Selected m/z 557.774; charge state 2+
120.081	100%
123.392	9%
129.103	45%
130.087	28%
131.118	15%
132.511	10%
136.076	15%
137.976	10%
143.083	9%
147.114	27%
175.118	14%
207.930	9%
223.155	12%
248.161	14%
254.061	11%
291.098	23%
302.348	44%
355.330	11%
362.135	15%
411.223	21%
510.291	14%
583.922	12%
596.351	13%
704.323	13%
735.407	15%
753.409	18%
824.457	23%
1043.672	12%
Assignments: 120.081: imm. F; 129.103: y1-H2O; 130.087: y1-NH3; 136.076: imm. Y; 147.114: y1; 248.161: y2; 291.098: b2; 362.135: b3; 411.223: y3; 510.291: y4; 704.323: b6; 735.407: y6-H2O; 753.409: y6; 824.457: y7
Proposed sequence: [+27.9949]-DFADKVYTK (confidence 90%)
PTMs: formylation on the N-terminus
Chemical formula: C51H75N11O17
Monoisotopic mass: 1113.5342 Da
Share of listed intensity explained: 66%
Protein match: Cytochrome b-c1 complex subunit 2, mitochondrial (QCR2, P07257)
Location: 174-182
Observed mass: 1113.533 Da
Order taken from the database: D1-F2, D4-K5

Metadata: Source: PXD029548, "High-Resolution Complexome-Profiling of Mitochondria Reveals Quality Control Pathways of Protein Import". Sample source (organism): Saccharomyces cerevisiae. Sample conditions: material: isolated mitochondria; extract: digitonin-solubilised protein complexes, blue native gel slice; fraction: gel slice 113. The digest was prepared with trypsin. MS used: Orbitrap Exploris 480.